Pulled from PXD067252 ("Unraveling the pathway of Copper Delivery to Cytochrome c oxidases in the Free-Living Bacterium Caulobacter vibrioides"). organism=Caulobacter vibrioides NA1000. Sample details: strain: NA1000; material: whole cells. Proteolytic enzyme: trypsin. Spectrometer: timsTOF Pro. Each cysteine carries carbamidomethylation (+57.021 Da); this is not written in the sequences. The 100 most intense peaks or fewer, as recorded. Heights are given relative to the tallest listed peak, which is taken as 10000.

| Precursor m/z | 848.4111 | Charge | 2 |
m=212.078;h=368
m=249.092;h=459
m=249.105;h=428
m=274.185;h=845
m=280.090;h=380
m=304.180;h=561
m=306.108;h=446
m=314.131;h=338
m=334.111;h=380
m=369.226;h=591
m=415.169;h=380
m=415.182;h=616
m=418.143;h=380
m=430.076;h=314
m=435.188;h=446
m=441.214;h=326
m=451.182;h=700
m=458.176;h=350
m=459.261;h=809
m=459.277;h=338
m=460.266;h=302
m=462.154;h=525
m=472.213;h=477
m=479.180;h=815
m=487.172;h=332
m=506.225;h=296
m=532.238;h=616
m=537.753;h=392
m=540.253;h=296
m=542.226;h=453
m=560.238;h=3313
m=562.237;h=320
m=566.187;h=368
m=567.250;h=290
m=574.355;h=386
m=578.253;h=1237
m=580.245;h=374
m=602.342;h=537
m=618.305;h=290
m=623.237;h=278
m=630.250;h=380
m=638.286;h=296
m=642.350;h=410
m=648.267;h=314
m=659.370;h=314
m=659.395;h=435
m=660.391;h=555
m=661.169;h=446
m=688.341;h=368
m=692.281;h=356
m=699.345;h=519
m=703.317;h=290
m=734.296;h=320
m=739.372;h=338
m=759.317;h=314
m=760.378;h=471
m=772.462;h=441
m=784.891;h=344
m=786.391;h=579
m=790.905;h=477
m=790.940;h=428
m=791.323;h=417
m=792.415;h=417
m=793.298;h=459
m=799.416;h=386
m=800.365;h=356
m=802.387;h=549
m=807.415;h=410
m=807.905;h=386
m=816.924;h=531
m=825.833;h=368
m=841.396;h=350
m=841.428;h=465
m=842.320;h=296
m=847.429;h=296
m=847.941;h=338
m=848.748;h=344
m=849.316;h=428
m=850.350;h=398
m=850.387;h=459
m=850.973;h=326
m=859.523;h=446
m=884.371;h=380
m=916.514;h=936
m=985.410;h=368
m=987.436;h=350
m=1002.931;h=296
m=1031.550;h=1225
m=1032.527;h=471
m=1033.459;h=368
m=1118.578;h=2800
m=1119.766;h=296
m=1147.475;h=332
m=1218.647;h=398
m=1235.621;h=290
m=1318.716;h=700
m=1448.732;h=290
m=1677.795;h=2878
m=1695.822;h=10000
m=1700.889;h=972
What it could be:
1) M(ox)TETVSGDSISLGQVR, 98%
Chemical formula: C68H118N20O28S; Error: -4.0 ppm; Share of listed intensity explained: 41%; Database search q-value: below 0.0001; Protein match: Membrane alanine aminopeptidase (CCNA_01202, A0A0H3C5Y0); Species: Caulobacter vibrioides; Neutral mass: 1694.808 Da
Labelled peaks: 274.185 [y2], 459.261 [y4], 659.395 [y6], 772.462 [y7], 1031.550 [y10], 1118.578 [y11], 1318.716 [y13], 249.092 [b2], 479.180 [b4], 578.253 [b5], 642.350 [y6-NH3], 415.182 [b4-CH4SO], 560.238 [b5-H2O], 451.182 [a4], 1695.822 [precursor], 460.266 [y4 iso1]